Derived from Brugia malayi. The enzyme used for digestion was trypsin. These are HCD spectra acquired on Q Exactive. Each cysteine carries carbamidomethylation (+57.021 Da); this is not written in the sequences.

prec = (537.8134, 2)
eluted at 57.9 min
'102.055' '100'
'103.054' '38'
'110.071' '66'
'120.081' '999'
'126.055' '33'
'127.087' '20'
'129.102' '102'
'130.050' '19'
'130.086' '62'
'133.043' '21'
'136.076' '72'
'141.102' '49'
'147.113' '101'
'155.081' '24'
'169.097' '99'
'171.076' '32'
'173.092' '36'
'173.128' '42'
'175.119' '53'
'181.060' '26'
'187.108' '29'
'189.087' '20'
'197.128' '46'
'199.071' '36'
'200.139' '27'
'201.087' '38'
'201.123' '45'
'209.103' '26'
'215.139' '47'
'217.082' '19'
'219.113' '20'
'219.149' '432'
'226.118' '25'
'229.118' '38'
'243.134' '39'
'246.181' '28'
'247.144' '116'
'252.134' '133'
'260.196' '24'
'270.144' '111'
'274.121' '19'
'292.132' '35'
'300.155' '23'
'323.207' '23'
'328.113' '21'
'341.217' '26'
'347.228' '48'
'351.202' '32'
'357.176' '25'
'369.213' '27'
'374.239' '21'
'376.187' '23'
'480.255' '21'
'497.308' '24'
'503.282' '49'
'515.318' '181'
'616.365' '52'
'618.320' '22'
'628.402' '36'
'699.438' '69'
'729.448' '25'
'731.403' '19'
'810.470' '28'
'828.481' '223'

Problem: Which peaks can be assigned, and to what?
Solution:
- y1, 147.113
- y2, 246.181
- y3, 347.228
- y5, 515.318
- y6, 628.402
- y7, 699.438
- y8, 828.481
- b2, 247.144
- b3, 376.187
- y1-H2O, 129.102
- y1-NH3, 130.086
- y5-H2O, 497.308
- y7-H2O(2+), 341.217
- y8-H2O, 810.470
- a2, 219.149
- PA-CO internal, 141.102
- AT-H2O internal, 155.081
- PA internal, 169.097
- AT internal, 173.092
- TV-CO internal, 173.128
- EA internal, 201.087
- TV internal, 201.123
- VE internal, 229.118
- PAT-H2O internal, 252.134
- PAT internal, 270.144
- VEA internal, 300.155
- PATV internal, 369.213
- imm(E), 102.055
- imm(F), 120.081

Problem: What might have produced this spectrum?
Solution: FVEALPATVK [very high, 99%]

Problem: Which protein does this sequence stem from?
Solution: BMA-MRPL-12 (bma-mrpl-12, A0A0H5S2H4), residues 228 to 237.